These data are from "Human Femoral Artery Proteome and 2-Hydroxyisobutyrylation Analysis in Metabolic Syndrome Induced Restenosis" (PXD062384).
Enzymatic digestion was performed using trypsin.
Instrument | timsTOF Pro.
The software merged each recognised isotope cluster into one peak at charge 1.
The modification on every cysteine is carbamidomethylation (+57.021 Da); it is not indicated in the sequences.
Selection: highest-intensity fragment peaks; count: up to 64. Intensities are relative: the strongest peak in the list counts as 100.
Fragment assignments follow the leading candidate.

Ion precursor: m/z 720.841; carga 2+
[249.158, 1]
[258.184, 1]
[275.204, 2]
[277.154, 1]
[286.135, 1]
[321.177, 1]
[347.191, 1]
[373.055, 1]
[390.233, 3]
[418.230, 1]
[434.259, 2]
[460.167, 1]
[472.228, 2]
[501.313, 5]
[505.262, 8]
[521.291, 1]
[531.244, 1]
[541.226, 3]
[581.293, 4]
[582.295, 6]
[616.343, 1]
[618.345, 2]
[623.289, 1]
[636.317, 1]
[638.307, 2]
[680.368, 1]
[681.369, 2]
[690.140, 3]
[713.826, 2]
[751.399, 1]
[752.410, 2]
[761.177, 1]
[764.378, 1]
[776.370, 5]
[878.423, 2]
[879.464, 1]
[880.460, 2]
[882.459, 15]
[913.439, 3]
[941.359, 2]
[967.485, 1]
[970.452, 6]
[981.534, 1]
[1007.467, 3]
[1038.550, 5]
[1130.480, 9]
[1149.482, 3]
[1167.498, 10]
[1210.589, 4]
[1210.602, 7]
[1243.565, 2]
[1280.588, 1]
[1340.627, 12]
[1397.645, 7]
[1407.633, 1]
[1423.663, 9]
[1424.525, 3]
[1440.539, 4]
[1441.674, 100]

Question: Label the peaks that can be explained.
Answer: y2+ +KK (275.20), y3+ +D (390.23), y4+ +N(deam) (505.26), y5+ +L (618.35), y7+ +YT (882.46), y8+ +V (981.53), y9+ +G (1038.55), y11+ +GD (1210.59), b5+ (460.17), y2-NH3+ (258.18), b6-H2O+ (541.23)

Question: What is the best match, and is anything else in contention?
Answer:
#1 TEGDGVYTLN(deam)DKK (prob. 85%)

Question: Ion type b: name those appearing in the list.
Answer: b5.